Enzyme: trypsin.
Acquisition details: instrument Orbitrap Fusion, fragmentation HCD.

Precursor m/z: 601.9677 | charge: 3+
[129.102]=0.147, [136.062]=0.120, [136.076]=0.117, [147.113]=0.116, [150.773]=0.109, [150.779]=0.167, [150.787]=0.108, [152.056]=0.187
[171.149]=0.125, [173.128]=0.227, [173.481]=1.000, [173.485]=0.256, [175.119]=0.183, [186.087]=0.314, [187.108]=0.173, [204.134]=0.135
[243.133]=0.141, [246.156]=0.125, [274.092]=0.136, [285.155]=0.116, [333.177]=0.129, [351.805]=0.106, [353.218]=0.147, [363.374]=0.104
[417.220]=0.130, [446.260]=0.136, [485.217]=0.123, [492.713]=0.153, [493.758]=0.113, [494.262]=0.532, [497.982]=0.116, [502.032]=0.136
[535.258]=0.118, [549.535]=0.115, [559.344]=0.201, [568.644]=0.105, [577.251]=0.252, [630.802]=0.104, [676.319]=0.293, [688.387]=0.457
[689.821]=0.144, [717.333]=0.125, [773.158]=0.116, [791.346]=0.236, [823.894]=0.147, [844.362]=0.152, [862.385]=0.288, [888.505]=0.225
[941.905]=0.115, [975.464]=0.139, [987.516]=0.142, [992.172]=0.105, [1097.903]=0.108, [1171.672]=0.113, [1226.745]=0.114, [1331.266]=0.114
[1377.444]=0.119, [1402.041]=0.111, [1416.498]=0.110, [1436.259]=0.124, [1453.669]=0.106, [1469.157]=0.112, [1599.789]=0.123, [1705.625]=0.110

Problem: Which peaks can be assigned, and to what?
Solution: b2 (186.087), y5 (676.319), y7 (862.385), y4 (577.251), y6 (791.346), y1 (175.119), y8 (975.464), y3 (417.220), b3 (285.155)

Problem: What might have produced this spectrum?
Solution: ANVIGC(+57.02)LTLADVC(+57.02)NQR 0.99

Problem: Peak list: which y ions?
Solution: y1, y3, y4, y5, y6, y7 and y8.

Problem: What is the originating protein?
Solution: NAD-dependent epimerase/dehydratase (EZY22, A2PZD2), residues 88 to 103.

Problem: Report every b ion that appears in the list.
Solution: b2 and b3.

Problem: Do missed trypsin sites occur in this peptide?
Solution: The peptide contains none.